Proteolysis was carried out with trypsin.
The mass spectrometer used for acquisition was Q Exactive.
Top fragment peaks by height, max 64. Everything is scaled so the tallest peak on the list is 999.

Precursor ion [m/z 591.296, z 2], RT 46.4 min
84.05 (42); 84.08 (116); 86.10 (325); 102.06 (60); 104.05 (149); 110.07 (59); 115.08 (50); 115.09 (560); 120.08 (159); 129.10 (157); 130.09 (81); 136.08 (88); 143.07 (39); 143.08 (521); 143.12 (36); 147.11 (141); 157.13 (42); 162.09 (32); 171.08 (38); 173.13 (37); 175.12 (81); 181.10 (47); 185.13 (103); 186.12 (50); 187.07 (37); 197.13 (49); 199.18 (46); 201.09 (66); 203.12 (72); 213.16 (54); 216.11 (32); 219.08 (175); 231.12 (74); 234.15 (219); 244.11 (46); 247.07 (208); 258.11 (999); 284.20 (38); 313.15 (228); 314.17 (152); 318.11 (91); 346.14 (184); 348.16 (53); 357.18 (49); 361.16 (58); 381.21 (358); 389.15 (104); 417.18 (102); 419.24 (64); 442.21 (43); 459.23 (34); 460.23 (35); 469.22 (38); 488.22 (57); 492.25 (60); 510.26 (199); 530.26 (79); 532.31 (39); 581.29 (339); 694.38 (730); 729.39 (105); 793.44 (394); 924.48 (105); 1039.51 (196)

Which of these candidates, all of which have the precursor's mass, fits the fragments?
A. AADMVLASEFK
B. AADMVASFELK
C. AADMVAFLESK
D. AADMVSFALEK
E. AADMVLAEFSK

Choice E, AADMVLAEFSK.

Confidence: 99%
Explained peaks:
258.11 b3
694.38 y6
115.09 a2
143.08 b2
793.44 y7
381.21 y3
581.29 y5
86.10 imm. L/I
234.15 y2
247.07 DM internal
510.26 y4
1039.51 y9
346.14 DMV internal
219.08 DM-CO internal
120.08 imm. F
129.10 y1-H2O
314.17 LAE internal
104.05 imm. M
147.11 y1
84.08 imm. K-NH3
924.48 y8
389.15 b4
185.13 LA internal
417.18 ADMV internal
318.11 ADM internal
130.09 y1-NH3
231.12 MV internal
203.12 MV-CO internal
201.09 AE internal
102.06 imm. E
492.25 y4-H2O
361.16 a4
488.22 b5
213.16 VL internal
348.16 AEF internal
84.05 imm. E-H2O
157.13 LA-CO internal
284.20 VLA internal
187.07 AD internal
459.23 DMVL internal